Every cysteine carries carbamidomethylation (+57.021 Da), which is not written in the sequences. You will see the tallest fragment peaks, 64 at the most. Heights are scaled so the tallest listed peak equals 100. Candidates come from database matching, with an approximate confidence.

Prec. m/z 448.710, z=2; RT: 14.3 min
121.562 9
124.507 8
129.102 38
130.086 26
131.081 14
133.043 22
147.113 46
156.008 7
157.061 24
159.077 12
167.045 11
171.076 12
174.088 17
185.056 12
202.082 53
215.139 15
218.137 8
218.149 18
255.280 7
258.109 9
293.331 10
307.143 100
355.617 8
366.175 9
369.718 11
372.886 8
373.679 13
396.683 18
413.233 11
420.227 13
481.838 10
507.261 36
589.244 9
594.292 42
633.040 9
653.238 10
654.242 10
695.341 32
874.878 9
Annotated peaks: [(147.113, "y1"), (307.143, "y2"), (420.227, "y3"), (507.261, "y4"), (594.292, "y5"), (695.341, "y6"), (202.082, "b2"), (129.102, "y1-H2O"), (130.086, "y1-NH3"), (396.683, "y7-NH3(2+)"), (185.056, "b2-NH3"), (174.088, "a2"), (133.043, "imm C(cam)")]
Peptide call: SNTSSICK - 99%
Monoisotopic mass: 895.4069 Da
Share of listed intensity explained: 62%
From protein: Protein FAM76A isoform X1 (LOC113500895, A0A7E5WA88)
Residues: 56-63
Observed mass: 895.405 Da

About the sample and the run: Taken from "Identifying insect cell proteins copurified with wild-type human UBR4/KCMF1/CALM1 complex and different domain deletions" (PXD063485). Taxonomy: Trichoplusia ni. Complexes overexpressed in High Five cells, purified by HisTrap and size-exclusion chromatography; in-solution urea denaturation, DTT/IAA, digestion with trypsin, LysC or AspN (semi-specific N-terminal search); Orbitrap Exploris 480. Experimental condition: strain: High Five cells; material: purified recombinant human UBR4/KCMF1/CALM1 complex with copurified insect proteins; extract: HisTrap affinity and size-exclusion purification. The proteins were cleaved with trypsin. Spectra were recorded on Orbitrap Exploris 480 using HCD fragmentation.